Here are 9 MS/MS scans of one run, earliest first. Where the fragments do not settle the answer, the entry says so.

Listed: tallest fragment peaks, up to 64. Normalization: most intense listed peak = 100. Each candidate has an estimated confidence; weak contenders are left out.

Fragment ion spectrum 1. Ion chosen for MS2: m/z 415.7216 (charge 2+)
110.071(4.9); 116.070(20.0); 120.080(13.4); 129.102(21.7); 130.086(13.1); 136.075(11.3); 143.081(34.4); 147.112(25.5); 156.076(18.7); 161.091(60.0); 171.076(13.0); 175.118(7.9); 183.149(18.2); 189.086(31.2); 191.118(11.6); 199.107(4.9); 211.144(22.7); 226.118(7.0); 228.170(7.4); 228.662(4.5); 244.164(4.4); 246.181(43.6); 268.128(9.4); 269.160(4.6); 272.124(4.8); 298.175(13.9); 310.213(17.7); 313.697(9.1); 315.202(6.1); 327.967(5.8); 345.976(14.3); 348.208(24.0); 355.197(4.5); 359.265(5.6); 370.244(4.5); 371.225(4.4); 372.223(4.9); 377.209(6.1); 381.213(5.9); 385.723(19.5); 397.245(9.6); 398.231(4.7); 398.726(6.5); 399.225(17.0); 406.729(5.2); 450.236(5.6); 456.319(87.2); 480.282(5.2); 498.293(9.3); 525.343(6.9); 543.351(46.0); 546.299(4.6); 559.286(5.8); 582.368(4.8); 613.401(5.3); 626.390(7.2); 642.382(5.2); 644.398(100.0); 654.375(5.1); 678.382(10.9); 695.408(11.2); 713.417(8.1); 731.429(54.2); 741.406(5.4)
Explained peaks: -
Sequence: not identified

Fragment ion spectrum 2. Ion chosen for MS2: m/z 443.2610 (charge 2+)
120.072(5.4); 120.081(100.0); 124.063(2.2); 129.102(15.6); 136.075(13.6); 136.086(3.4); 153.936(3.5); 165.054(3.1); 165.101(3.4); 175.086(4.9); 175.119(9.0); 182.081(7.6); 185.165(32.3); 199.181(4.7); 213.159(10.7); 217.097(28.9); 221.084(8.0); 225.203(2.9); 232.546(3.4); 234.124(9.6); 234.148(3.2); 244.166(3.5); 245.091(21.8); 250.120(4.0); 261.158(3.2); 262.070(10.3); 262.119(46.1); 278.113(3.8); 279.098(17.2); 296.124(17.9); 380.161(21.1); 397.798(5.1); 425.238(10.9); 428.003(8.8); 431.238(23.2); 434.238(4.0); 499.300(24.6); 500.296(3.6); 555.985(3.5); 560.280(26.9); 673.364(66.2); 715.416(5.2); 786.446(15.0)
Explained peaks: 175.119 is y1, 185.165 is a2, 213.159 is b2, 431.238 is y4, 560.280 is y5, 673.364 is y6, 786.446 is y7
Sequence: VLLEAQGR (0.85); alternatively another sequence or form (0.15)
PTMs: none; Formula: C38H68N12O12; Explained intensity: 29%

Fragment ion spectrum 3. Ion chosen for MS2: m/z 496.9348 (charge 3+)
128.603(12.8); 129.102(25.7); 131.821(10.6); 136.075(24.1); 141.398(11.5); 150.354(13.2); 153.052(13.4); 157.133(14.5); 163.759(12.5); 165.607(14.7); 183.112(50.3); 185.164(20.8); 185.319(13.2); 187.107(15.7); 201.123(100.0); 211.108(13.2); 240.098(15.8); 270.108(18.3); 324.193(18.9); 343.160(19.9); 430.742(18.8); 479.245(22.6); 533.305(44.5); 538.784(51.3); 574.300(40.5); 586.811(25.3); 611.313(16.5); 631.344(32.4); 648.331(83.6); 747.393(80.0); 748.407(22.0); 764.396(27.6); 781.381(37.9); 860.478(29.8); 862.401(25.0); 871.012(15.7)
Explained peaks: 129.102 is y1-H2O, 201.123 is a2, 211.108 is b2-H2O, 324.193 is b3-H2O, 430.742 is y9^2, 533.305 is y6, 538.784 is y11^2, 574.300 is y12^2, 611.313 is b6-H2O, 648.331 is y7, 747.393 is y8, 860.478 is y9
Sequence: EVIASEIVDGGGSKK (0.90)
PTMs: none; Formula: C63H109N17O24; Explained intensity: 52%

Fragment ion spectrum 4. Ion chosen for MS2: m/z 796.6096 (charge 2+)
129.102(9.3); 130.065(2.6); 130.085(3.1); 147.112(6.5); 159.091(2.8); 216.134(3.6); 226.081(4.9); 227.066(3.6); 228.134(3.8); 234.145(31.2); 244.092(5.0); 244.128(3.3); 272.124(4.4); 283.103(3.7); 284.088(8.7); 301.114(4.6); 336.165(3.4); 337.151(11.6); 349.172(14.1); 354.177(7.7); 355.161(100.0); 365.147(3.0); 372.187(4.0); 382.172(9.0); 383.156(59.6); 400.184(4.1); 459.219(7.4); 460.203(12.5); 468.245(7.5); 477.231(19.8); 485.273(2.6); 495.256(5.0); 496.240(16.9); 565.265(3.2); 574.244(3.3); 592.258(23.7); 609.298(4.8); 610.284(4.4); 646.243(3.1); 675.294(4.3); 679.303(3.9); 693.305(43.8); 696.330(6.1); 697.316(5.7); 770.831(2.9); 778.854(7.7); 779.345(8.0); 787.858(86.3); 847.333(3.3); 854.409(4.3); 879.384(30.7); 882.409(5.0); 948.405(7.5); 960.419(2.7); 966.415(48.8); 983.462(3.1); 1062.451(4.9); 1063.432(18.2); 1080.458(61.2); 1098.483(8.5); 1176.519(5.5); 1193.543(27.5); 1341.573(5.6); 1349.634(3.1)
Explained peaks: -
Sequence: no reliable match

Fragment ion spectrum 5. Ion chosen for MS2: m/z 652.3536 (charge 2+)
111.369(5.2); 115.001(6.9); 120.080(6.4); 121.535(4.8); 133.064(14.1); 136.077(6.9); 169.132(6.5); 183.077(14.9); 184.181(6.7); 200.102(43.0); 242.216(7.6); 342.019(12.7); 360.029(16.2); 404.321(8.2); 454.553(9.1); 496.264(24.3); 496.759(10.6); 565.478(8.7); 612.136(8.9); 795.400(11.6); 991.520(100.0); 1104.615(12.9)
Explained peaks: -
Sequence: no reliable match

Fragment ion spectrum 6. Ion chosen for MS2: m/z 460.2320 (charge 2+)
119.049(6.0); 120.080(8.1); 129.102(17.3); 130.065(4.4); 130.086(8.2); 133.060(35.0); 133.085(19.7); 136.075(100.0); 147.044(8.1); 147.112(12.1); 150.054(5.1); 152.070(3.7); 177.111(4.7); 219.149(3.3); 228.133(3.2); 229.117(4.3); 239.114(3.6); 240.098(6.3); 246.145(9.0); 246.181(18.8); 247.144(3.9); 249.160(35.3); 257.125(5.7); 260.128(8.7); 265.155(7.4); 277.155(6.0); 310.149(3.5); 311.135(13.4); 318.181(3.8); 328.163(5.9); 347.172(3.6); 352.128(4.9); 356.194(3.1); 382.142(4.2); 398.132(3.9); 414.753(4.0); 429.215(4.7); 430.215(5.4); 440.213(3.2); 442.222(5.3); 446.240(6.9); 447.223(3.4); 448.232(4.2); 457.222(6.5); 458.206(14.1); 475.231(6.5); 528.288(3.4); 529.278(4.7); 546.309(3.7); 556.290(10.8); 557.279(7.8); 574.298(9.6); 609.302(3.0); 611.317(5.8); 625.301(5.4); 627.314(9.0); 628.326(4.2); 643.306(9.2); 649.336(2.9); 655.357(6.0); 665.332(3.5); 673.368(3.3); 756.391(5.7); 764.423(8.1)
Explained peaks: 120.080 is Imm-F, 129.102 is y1-H2O, 130.086 is y1-NH3, 136.075 is Imm-Y, 147.112 is y1, 249.160 is a2, 277.155 is b2, 440.213 is b3, 625.301 is y5-H2O, 643.306 is y5, 756.391 is y6
Sequence: YLYDFAK (0.45); alternatively another sequence or form (0.55)

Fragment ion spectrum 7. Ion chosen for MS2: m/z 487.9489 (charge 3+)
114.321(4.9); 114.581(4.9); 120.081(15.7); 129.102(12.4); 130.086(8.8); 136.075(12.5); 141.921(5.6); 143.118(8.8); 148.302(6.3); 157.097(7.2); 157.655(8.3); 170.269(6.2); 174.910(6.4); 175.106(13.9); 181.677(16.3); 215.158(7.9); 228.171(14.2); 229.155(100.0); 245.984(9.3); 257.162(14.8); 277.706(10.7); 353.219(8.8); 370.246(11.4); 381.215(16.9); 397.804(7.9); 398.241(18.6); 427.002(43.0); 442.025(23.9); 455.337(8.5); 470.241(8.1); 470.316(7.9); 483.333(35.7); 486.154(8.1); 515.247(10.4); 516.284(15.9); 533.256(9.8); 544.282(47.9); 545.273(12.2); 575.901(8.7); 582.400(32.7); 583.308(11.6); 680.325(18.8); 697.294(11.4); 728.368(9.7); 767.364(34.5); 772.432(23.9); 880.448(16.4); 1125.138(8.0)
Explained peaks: 120.081 is b2-H2O^2, 129.102 is y1-H2O, 130.086 is y1-NH3, 257.162 is b2, 353.219 is b3-NH3, 370.246 is b3, 582.400 is b5, 880.448 is y7
Sequence: KQLVLAEEFEKK (0.50); alternatively another sequence or form (0.50)

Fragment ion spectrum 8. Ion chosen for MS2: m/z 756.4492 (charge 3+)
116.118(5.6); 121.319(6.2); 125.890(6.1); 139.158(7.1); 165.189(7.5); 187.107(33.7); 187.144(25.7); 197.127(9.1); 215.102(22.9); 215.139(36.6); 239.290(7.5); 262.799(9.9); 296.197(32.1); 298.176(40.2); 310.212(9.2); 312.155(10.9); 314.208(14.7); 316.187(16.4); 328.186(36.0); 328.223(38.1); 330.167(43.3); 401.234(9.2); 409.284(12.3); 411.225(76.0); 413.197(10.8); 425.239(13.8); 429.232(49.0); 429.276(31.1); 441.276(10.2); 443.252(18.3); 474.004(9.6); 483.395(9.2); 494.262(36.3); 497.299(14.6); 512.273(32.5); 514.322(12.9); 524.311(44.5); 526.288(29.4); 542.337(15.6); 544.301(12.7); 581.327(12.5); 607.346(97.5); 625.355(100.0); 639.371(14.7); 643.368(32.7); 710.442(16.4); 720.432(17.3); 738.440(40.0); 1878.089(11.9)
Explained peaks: -
Sequence: no reliable match

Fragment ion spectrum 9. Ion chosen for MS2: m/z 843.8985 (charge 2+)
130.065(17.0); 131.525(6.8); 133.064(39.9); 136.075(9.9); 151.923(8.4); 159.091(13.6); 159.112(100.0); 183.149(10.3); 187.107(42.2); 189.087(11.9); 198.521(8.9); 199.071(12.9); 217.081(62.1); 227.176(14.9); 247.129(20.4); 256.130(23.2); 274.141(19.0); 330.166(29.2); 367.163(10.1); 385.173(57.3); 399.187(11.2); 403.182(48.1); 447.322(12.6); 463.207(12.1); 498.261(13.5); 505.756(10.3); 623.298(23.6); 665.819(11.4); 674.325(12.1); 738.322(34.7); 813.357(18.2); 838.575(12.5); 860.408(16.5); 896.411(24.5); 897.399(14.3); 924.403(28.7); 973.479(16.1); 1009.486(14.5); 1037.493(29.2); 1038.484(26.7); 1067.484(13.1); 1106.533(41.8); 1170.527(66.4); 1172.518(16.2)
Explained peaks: -
Sequence: unassigned

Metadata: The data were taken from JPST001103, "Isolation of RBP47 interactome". The sample analysed here came from Arabidopsis thaliana. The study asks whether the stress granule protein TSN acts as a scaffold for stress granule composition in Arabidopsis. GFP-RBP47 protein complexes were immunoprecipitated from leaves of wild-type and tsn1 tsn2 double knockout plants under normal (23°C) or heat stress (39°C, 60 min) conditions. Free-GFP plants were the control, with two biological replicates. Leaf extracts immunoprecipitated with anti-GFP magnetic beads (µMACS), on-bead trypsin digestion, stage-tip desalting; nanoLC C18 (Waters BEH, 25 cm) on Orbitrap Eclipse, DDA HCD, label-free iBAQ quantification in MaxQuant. The sample: material: leaf; extract: anti-GFP immunoprecipitate, on-bead tryptic digest. The enzyme used for digestion was trypsin.